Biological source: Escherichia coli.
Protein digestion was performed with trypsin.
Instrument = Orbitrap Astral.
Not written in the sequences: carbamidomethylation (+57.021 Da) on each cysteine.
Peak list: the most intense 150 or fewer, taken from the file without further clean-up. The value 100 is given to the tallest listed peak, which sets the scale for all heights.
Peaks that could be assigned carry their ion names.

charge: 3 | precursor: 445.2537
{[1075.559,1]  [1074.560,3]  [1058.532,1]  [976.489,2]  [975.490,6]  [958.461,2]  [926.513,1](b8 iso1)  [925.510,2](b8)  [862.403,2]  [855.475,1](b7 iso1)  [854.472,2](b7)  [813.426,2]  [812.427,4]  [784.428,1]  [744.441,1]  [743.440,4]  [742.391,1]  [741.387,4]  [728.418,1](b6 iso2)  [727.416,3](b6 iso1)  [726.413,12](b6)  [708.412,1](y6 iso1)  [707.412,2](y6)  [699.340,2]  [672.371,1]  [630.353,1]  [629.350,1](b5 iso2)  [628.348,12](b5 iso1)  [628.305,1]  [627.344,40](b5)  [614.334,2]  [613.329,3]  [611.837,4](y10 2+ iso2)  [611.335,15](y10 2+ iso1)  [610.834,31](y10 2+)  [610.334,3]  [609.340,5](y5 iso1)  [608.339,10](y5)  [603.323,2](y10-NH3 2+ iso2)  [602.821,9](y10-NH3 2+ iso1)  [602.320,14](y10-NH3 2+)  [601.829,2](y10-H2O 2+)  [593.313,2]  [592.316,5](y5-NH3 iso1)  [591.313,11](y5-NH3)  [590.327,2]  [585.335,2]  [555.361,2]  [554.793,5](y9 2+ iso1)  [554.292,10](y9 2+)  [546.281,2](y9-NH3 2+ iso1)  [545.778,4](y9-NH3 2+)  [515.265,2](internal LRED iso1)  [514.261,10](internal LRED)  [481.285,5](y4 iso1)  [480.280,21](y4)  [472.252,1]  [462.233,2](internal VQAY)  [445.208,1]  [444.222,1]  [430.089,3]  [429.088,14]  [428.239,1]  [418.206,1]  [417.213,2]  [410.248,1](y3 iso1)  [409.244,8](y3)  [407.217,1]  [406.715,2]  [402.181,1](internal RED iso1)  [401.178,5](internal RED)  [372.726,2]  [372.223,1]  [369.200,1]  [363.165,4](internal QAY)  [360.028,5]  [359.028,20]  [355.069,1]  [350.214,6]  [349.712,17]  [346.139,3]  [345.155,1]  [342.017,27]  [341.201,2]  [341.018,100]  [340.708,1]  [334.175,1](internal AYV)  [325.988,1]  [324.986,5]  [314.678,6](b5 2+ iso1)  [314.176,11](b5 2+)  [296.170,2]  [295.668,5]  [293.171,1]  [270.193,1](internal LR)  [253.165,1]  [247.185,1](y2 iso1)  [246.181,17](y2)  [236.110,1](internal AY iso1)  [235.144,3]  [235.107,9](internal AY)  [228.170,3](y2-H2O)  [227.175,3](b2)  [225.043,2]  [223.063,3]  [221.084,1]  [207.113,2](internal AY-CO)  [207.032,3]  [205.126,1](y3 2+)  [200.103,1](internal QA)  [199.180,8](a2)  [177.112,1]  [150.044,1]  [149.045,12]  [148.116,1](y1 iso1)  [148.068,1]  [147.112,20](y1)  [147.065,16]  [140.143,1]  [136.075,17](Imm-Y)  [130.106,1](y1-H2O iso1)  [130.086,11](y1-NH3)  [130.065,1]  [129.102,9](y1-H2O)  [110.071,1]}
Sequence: ILREDVQAYVK (0.99)
Modifications: none; Monoisotopic mass: 1332.7402 Da; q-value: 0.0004; Protein match: Dihydrolipoyllysine-residue acetyltransferase component of pyruvate dehydrogenase complex (aceF, P06959); Species: Escherichia coli; Order not shown by the fragments: R3-D5